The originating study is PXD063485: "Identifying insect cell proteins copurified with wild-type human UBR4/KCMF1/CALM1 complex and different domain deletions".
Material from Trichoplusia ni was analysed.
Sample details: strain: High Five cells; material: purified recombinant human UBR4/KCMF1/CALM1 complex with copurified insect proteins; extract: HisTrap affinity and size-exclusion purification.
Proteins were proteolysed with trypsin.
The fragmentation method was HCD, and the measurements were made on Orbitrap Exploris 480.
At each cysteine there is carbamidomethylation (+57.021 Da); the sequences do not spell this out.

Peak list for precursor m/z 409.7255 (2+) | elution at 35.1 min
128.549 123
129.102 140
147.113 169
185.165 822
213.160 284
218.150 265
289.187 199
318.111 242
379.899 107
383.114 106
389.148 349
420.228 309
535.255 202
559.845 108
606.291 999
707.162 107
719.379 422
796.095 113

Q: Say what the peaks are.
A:
129.102,y1-H2O
147.113,y1
185.165,a2
213.160,b2
218.150,y2
289.187,y3
318.111,internal ADM
389.148,internal ADMA
420.228,y4
535.255,y5
606.291,y6
719.379,y7

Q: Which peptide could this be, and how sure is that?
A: VLADMAAK (prob. 99%)

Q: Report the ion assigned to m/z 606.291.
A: m/z 606.291 is y6: the last 6 residues (ADMAAK), charge 1+.

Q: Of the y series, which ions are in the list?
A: y1, y2, y3, y4, y5, y6 and y7.

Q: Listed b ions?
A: b2.

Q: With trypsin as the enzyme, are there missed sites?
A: There are none.